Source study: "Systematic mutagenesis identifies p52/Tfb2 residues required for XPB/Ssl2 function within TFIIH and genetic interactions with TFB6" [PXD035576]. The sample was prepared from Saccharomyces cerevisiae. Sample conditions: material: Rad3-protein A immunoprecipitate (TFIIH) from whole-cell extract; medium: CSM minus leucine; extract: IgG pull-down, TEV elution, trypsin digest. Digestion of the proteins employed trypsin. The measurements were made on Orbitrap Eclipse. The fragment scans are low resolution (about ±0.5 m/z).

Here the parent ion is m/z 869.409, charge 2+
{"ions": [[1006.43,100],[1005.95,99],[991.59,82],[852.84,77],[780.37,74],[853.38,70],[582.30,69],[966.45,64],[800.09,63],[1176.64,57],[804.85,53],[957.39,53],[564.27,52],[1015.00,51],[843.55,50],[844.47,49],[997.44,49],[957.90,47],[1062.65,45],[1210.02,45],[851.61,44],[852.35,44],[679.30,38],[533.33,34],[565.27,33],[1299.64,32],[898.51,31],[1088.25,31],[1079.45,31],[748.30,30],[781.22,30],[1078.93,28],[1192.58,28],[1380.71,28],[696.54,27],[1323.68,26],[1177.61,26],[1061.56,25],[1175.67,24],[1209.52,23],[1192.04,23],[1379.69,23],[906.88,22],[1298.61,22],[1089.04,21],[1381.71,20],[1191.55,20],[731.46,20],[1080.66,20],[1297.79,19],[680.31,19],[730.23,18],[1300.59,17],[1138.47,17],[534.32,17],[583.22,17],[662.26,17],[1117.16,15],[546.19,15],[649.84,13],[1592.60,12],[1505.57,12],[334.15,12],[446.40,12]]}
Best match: NDEGFNAFFYSLVSK [90%]
Mods: none
Monoisotopic mass: 1736.8046 Da
Cleavages seen: 9 of 14
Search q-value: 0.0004
Measured neutral mass: 1736.803 Da
Stretches of unproven order: N1-E3, L12-K15
Fragment annotation:
446.40	y4
533.33	y5
546.19	b5-NH3
662.26	y11 2+
696.54	y6
730.23	b7-H2O
748.30	b7
843.55	y7
1061.56	y9
1175.67	y10
1379.69	y12